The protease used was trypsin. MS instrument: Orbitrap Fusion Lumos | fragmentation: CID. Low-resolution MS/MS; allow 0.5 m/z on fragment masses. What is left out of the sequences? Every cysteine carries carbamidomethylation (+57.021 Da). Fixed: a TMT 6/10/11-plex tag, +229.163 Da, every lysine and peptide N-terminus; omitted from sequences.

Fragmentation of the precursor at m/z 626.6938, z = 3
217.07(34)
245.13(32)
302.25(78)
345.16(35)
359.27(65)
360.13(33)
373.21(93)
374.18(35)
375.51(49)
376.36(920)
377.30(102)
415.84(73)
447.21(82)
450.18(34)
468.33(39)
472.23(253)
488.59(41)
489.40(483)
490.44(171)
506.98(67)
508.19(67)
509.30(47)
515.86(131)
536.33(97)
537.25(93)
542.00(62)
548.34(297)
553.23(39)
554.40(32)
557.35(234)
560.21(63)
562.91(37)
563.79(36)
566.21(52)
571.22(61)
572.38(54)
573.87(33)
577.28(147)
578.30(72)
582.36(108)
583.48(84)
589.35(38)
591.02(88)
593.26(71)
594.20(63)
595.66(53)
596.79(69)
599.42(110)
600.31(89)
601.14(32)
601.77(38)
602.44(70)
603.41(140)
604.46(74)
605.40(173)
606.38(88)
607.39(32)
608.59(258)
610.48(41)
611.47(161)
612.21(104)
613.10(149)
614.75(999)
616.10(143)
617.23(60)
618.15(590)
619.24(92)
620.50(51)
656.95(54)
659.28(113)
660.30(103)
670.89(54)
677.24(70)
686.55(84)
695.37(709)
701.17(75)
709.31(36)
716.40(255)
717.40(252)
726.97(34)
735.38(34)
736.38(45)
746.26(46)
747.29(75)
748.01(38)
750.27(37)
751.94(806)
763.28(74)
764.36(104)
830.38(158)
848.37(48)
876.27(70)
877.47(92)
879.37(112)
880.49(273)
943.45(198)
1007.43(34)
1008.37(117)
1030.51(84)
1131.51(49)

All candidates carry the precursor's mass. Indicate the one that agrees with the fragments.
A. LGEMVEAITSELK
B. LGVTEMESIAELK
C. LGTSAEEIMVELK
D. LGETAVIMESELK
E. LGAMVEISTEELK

E, sequence LGAMVEISTEELK. b and y ions matched to peaks: 6 for A, 6 for B, 10 for C, 6 for D and 15 for E.

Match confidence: 99%
Fragment matches: 376.36 is y1 +K, 489.40 is y2 +L, 618.15 is y3 +E, 747.29 is y4 +E, 848.37 is y5 +T, 468.33 is y6(2+) +S, 589.35 is y8(2+) +EI, 830.38 is b6, 943.45 is b7 +I, 1030.51 is b8 +S, 1131.51 is b9 +T, 695.37 is b11(2+) +EE, 751.94 is b12(2+) +L, 557.35 is b9-18(2+), 686.55 is b11-18(2+), 472.23 is b7(2+) or y2-17, 515.86 is b8(2+) or y7-18(2+), 377.30 is y1+i, 490.44 is y2+i, 619.24 is y3+i